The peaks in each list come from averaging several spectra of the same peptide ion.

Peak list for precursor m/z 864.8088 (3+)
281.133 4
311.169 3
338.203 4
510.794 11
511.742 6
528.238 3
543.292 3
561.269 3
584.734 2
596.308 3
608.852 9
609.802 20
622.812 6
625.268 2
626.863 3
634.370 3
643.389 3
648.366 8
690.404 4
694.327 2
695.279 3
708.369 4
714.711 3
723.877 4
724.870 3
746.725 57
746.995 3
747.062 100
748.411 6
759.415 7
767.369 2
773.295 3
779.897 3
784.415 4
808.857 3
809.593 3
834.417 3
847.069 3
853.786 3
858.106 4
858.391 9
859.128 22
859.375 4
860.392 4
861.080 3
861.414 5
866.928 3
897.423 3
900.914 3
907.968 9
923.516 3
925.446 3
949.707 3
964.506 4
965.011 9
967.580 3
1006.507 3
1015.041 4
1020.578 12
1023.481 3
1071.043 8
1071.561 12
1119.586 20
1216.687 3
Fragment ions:
- y21(3+) iso1, 747.062
- y21(3+), 746.725
- precursor-17(3+), 859.128
- y21(2+), 1119.586
- y20(2+) iso1, 1071.561
- y9, 1020.578
- y9(2+), 510.794
- y16(2+), 907.968
- y11(2+), 608.852
- y20(2+), 1071.043
- b7-17, 648.366
- y14(2+), 759.415
- y22(3+), 784.415
- b3-17, 338.203
- y17(2+), 964.506
- y8, 923.516
- int. PGGV, 311.169
- y11, 1216.687
Shortlist: {"QLIPGGVLC[+57.0215]HPGFPVPVANHLELK": 0.90}
Modified residues: carbamidomethylation on C9; Calculated mass: 2591.4046 Da; Explained intensity: 62%; Residues whose order the peaks leave open: Q1-L2, G5-V7, C9-H10, P11-F13, P14-V15, V17-K24

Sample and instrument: Organism: Zea mays. Method used for fragmentation: CID.